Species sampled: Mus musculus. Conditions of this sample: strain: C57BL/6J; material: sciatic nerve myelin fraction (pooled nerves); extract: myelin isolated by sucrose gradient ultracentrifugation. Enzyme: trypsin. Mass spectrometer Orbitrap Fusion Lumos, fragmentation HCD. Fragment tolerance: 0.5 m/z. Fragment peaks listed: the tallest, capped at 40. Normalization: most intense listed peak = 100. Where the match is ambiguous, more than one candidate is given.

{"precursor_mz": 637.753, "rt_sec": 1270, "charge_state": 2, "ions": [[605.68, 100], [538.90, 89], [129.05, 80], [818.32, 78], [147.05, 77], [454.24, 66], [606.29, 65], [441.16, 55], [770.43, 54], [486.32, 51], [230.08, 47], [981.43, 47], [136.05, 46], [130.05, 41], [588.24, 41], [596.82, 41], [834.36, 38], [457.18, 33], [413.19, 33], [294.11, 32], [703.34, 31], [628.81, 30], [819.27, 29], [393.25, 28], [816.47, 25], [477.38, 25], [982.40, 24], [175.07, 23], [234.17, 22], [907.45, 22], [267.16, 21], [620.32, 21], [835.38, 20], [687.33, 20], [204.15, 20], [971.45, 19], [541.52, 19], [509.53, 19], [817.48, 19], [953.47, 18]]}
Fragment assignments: 294.11 -> y2 +M[+15.9949]K, 457.18 -> y3 +Y, 687.33 -> y5 +DD, 834.36 -> y6 +F, 971.45 -> y7 +H, 486.32 -> y7 2+, 175.07 -> b2 +SS, 441.16 -> b4 +EH, 588.24 -> b5 +F, 703.34 -> b6 +D, 818.32 -> b7 +D, 981.43 -> b8 +Y, 129.05 -> y1-H2O, 477.38 -> y7-H2O 2+, 413.19 -> a4, 147.05 -> a2 or y1, 628.81 -> prec-H2O 2+, 136.05 -> immonium Y, 819.27 -> b7 isotope, 835.38 -> y6 isotope, 982.40 -> b8 isotope
Candidate: SSEHFDDYM[+15.9949]K
Reliability: firm
Elemental formula: C54H75N13O21S | Calculated mass: 1273.4921 Da | Explained intensity: 53% | Backbone bonds with an ion: 7 of 9 | Protein: Myelin P2 protein (Pmp2, P24526) | Species: Mus musculus | Observed mass: 1273.491 Da | Cleavage: one end was not made by the enzyme | Residues whose order the peaks leave open: M9-K10